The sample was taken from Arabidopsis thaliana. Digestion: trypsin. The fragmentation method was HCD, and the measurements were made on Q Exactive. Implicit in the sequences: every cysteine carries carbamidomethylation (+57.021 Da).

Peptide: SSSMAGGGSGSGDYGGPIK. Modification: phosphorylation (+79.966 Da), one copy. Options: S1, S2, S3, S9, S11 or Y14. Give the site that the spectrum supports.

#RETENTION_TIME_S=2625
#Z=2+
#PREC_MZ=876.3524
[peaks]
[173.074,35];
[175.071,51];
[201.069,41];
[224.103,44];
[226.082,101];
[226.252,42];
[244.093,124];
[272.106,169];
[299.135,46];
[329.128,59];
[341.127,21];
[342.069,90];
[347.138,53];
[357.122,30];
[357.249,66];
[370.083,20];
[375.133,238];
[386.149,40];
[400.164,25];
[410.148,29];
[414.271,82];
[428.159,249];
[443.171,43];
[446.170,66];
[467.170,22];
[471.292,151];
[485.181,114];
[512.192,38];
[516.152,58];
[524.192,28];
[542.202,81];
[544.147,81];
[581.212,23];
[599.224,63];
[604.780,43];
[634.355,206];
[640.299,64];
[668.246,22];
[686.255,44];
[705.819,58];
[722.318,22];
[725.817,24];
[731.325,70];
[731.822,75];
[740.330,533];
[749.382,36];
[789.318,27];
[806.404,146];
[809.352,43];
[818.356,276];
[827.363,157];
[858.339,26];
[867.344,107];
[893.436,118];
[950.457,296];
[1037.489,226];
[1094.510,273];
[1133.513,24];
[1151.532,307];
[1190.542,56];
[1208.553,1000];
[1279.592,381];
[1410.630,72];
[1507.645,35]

site: S3 | peptide: SSS(ph)MAGGGSGSGDYGGPIK. It is S3, and not S2, that fits b2 at 175.071 and y17++ at 789.318. ion(s): b2 at 175.071 and y17++ at 789.318 | fits: S3 | does not fit: S1. What is seen for y13 at 1151.532, y14 at 1208.553 and y15 at 1279.592 fits S3 and does not fit S9.

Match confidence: 95%
Peak labels: 357.249 [y3], 414.271 [y4], 471.292 [y5], 634.355 [y6], 749.382 [y7], 806.404 [y8], 893.436 [y9], 950.457 [y10], 1037.489 [y11], 1094.510 [y12], 1151.532 [y13], 1208.553 [y14], 604.780 [y14++], 1279.592 [y15], 640.299 [y15++], 1410.630 [y16], 705.819 [y16++], 789.318 [y17++], 175.071 [b2], 342.069 [b3], 544.147 [b5], 1133.513 [y13-H2O], 1190.542 [y14-H2O], 740.330 [y17-H3PO4++], 244.093 [b3-H3PO4], 375.133 [b4-H3PO4], 446.170 [b5-H3PO4], 516.152 [a5], 827.363 [precursor-H3PO4++], 867.344 [precursor-H2O++], 370.083 [int(S(ph)MA)]